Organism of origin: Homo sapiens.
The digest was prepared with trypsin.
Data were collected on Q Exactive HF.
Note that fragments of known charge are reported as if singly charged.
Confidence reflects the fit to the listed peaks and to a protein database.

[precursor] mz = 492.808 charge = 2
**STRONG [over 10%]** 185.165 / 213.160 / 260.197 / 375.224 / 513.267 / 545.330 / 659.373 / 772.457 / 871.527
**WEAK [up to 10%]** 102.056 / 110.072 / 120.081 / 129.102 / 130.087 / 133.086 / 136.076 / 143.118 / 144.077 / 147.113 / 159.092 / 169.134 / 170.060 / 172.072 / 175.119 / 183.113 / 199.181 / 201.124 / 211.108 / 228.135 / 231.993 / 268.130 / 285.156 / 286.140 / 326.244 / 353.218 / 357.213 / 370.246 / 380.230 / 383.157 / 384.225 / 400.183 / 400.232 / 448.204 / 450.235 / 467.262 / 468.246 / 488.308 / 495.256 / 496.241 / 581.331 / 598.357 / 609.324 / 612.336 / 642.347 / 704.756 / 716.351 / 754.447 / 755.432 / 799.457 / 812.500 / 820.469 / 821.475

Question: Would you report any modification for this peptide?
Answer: None.

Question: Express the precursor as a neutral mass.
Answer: A neutral mass of 983.601 Da follows from (m/z − 1.00728) × 2.

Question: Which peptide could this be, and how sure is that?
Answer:
#1 IVLNGIDLK 99%

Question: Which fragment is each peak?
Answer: {"y1-18": 129.102, "y1-17": 130.087, "int. NG-28": 144.077, "y1": 147.113, "int. NG": 172.072, "a2": 185.165, "b2": 213.160, "int. LN": 228.135, "y2": 260.197, "int. LNG": 285.156, "int. GID": 286.140, "b3": 326.244, "y3-18": 357.213, "y3": 375.224, "int. VLNG": 384.225, "int. NGID": 400.183, "y4": 488.308, "y5": 545.330, "y6-17": 642.347, "y6": 659.373, "y7-18": 754.447, "y7-17": 755.432, "y7": 772.457, "b8-17": 821.475, "y8": 871.527}

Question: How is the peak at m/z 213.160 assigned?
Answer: Ion: b2. m/z: 213.160. Corresponds to the first 2 residues (IV), charge 1+.

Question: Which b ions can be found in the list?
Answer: b2 and b3.

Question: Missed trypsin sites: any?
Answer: No missed cleavages.